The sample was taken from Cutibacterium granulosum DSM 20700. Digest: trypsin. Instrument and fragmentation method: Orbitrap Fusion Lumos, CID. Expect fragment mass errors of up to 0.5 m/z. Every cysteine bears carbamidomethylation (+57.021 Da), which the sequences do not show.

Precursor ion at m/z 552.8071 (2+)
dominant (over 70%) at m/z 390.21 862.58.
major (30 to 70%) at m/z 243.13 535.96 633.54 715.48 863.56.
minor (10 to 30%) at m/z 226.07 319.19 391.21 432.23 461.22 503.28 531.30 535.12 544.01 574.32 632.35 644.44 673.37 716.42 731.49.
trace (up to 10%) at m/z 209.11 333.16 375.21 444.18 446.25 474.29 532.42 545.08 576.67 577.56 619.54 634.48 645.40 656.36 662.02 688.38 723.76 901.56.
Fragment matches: 226.07 b2-NH3; 243.13 b2; 319.19 y3; 390.21 b3; 391.21 b3 13C; 432.23 y4; 444.18 b4-NH3; 461.22 b4; 531.30 y5; 532.42 y5 13C; 544.01 prec-H2O^2; 574.32 b5; 644.44 y6; 645.40 y6 13C; 656.36 b6-NH3; 673.37 b6; 715.48 y7; 716.42 y7 13C; 862.58 y8; 863.56 y8 13C; 901.56 b8
ID: NQFAIVLDGK - confident, 99%
Mods: none
Share of listed intensity explained: 71%
Species: Cutibacterium granulosum
Neutral mass: 1103.600 Da
Order not fixed by the main ion series: N1-Q2, G9-K10